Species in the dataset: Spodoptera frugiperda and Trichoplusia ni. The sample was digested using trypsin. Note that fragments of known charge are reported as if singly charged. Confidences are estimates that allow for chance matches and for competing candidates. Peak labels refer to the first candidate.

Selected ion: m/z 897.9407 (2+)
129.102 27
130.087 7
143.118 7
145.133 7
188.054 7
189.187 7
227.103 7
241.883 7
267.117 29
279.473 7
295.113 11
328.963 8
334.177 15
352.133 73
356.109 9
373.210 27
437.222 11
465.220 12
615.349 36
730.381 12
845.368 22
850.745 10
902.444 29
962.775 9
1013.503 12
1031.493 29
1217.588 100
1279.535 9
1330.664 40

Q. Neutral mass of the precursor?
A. A neutral mass of 1793.867 Da follows from (m/z − 1.00728) × 2.

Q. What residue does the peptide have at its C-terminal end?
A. Residue: lysine (K).

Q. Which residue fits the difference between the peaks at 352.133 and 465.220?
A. The gap comes to 113.087. The residue that fits is leucine or isoleucine (L/I), residue mass 113.084.

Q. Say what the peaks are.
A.
129.102 y1-H2O
130.087 y1-NH3
227.103 int PE
267.117 a2
295.113 b2
334.177 int YGL
352.133 b3
373.210 y3
437.222 a4
465.220 b4
615.349 y6
730.381 y7
902.444 y9
1013.503 y10-H2O
1031.493 y10
1217.588 y11
1330.664 y12

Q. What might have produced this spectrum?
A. MYGLLWETADGGKPEK (confidence 99%)

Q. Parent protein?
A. SFRICE_009772 (SFRICE_009772, A0A2H1WD95, Spodoptera frugiperda), residues 788 to 803 (other genes whose proteins hold it: 2).

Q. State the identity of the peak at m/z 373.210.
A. The signal at m/z 373.210 is annotated y3: the last 3 residues (PEK), charge 1+.